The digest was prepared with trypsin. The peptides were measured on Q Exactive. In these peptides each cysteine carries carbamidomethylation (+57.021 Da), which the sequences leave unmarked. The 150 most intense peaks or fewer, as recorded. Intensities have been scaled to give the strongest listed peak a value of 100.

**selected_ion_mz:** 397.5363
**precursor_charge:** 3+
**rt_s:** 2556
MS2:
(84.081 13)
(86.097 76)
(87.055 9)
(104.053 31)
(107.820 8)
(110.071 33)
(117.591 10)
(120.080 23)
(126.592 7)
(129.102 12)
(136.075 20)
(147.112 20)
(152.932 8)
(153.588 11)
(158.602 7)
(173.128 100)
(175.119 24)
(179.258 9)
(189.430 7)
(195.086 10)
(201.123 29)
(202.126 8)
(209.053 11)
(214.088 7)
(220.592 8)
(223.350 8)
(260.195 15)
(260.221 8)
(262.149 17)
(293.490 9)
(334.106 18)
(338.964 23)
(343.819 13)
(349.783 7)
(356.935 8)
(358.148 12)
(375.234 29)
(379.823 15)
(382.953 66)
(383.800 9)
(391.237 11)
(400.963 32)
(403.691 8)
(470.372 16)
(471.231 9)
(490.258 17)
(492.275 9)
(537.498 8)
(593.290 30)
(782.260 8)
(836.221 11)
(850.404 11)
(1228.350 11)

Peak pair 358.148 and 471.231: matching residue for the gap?
Difference 113.083, in line with leucine or isoleucine (L/I) (residue mass 113.084).

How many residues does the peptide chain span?
Number of residues: 10.

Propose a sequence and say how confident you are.
  YGHLVMDLSR, probability 99%

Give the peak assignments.
- 86.10: immonium L/I
- 110.07: immonium H
- 104.05: immonium M
- 375.23: y3
- 175.12: y1
- 136.08: immonium Y
- 262.15: y2
- 490.26: y4
- 358.15: b3
- 471.23: b4

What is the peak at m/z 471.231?
The peak at m/z 471.231 comes from b4, that is, the first 4 residues (YGHL), charge 1+.

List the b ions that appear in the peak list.
b3 and b4.

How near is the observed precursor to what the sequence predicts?
The m/z calculates to 397.5377, so the error is -3.6 ppm.

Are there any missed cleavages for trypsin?
Missed sites: 0.